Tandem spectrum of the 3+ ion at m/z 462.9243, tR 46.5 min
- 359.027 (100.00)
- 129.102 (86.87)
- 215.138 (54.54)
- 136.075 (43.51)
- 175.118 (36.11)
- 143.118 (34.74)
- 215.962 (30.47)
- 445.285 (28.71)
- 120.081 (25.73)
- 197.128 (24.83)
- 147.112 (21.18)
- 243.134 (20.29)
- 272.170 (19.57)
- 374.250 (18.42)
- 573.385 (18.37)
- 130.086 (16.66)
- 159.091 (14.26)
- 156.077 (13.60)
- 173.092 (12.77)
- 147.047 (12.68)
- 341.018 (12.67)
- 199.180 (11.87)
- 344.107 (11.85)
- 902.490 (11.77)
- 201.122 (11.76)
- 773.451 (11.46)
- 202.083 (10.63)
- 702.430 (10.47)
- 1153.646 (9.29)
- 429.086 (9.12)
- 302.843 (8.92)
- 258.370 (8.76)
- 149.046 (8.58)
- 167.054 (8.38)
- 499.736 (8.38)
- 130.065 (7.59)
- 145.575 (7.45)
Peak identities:
* 175.118 = y1 +R
* 374.250 = y3 +AK
* 445.285 = y4 +A
* 573.385 = y5 +K
* 702.430 = y6 +E
* 773.451 = y7 +A
* 902.490 = y8 +E
* 243.134 = b2 +EL
* 215.138 = a2
Putative IDs:
* ELLEEAEKAAKR (99%)
Mods: none
Formula: C59H103N17O21
Explained intensity: 26%
Backbone bonds with an ion: 8 of 11

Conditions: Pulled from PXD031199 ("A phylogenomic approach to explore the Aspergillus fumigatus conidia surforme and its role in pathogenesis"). Sample details: material: conidial surface peptides (trypsin shaving); medium: potato dextrose agar. Digestion was done with trypsin. The instrument was Q Exactive HF.